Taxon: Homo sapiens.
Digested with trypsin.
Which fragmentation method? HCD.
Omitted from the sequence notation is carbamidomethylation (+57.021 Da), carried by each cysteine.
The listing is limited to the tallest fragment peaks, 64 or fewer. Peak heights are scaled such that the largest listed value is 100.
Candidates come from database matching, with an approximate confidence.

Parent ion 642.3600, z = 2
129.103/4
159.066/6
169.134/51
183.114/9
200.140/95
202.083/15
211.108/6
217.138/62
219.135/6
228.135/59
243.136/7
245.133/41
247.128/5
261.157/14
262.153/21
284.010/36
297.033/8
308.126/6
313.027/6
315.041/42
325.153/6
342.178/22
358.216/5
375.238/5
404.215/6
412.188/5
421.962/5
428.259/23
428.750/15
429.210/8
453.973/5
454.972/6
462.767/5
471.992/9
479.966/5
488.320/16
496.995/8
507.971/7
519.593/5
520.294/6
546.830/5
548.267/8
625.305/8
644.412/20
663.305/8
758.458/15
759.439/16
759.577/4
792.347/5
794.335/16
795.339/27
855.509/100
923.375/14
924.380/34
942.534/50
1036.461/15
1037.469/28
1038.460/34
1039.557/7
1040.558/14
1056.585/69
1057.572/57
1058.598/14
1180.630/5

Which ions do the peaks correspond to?
200.140 (a2) | 202.083 (int. NS) | 211.108 (b2-NH3) | 228.135 (b2) | 262.153 (y2) | 325.153 (b3-NH3) | 342.178 (b3) | 375.238 (y3) | 412.188 (b4-NH3) | 428.259 (y8²⁺) | 429.210 (b4) | 462.767 (y9-H2O²⁺) | 488.320 (y4) | 644.412 (y6) | 758.458 (y7) | 855.509 (y8) | 942.534 (y9) | 1039.557 (y10-NH3) | 1056.585 (y10)

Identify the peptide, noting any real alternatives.
NLNSPNGVLLSR
Probability: 0.99

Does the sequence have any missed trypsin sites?
None were missed.

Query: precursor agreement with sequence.
The calculated value is m/z 642.3570, and the resulting error is +4.7 ppm.

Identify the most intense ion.
Peak at m/z 855.509, assigned y8: the last 8 residues (PNGVLLSR), charge 1+.

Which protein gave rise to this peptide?
Semaphorin-6D (SEMA6D, Q8NFY4), residues 980 to 991.